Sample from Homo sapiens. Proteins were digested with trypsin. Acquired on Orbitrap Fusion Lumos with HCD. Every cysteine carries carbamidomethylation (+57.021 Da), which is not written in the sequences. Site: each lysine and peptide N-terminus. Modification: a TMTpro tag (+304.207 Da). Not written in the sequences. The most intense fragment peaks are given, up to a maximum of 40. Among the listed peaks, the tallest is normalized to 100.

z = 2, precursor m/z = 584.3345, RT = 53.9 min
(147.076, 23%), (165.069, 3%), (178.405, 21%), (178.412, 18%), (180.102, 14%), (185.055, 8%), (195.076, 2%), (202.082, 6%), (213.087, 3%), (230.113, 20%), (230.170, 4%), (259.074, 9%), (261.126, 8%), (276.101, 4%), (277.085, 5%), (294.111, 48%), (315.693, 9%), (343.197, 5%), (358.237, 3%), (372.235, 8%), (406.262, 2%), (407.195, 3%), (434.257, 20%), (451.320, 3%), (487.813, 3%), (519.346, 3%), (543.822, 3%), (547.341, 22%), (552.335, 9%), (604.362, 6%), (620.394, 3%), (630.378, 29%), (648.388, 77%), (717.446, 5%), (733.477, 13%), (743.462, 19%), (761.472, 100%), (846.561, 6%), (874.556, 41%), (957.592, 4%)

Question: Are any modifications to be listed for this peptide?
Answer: Yes. What should be reported: oxidation on M6.

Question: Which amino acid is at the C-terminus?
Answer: Glutamine, written Q.

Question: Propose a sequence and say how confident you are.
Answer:
1) EITLLM(ox)Q (99%)

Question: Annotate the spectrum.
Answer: 147.076 [y1], 294.111 [y2], 407.195 [y3], 434.257 [b1], 547.341 [b2], 648.388 [b3], 761.472 [b4], 874.556 [b5], 230.113 [y2-CH4SO], 276.101 [y2-H2O], 277.085 [y2-NH3], 343.197 [y3-CH4SO], 630.378 [b3-H2O], 743.462 [b4-H2O], 957.592 [b6-CH4SO], 406.262 [a1], 519.346 [a2], 620.394 [a3], 733.477 [a4], 846.561 [a5], 552.335 [parent-CH4SO^2], 261.126 [LM(ox) internal]

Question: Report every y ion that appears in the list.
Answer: y1, y2 and y3.

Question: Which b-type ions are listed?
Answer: b1, b2, b3, b4 and b5.

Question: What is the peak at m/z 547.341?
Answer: The ion b2 gives the peak at m/z 547.341; it corresponds to the first 2 residues (EI), charge 1+.

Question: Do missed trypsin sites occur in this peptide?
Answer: No missed cleavages.